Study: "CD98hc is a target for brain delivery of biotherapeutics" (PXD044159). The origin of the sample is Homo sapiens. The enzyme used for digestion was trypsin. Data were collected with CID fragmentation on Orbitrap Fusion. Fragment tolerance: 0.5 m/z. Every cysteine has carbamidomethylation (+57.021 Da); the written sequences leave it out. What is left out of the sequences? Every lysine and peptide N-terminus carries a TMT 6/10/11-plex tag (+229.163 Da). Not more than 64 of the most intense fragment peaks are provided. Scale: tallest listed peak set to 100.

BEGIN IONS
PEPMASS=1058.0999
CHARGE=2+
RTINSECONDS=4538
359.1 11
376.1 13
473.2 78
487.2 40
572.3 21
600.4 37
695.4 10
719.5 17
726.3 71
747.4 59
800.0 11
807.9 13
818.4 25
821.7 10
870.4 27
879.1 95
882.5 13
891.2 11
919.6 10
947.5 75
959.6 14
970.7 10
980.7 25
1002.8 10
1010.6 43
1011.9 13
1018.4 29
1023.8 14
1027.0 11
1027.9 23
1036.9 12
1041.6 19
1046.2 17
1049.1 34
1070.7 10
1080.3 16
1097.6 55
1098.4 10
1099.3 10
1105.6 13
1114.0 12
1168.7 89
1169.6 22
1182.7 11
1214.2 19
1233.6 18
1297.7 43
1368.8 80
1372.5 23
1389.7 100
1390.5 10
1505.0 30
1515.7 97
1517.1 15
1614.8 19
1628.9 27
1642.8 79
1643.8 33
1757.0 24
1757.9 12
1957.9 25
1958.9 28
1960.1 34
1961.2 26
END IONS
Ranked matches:
- EQLFAEASGARPGVPK 99%
Precursor mass error: -1.8 ppm; Bonds covered: 12 of 15; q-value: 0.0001; From protein: von Willebrand factor A domain-containing protein 1 (VWA1, Q6PCB0); Residues: 122-137; Protein's organism: Homo sapiens; Neutral mass: 2114.185 Da; Stretches of unproven order: G9-A10, P12-V14
Ion assignments: 359.1 is b1, 376.1 is y1, 473.2 is y2, 487.2 is b2, 572.3 is a3 or y3, 600.4 is b3, 695.4 is b11(2+), 726.3 is y5, 747.4 is b4, 818.4 is b5, 879.1 is y15(2+), 882.5 is y6, 947.5 is b6, 1010.6 is y8, 1018.4 is b7, 1049.1 is prec-H2O(2+), 1097.6 is y9, 1098.4 is y9 M+1, 1105.6 is b8, 1168.7 is y10, 1169.6 is y10 M+1, 1233.6 is b10, 1297.7 is y11, 1368.8 is y12, 1389.7 is b11, 1390.5 is b11 M+1, 1515.7 is y13, 1614.8 is a14, 1628.9 is y14, 1642.8 is b14, 1643.8 is b14 M+1, 1757.0 is y15, 1757.9 is y15 M+1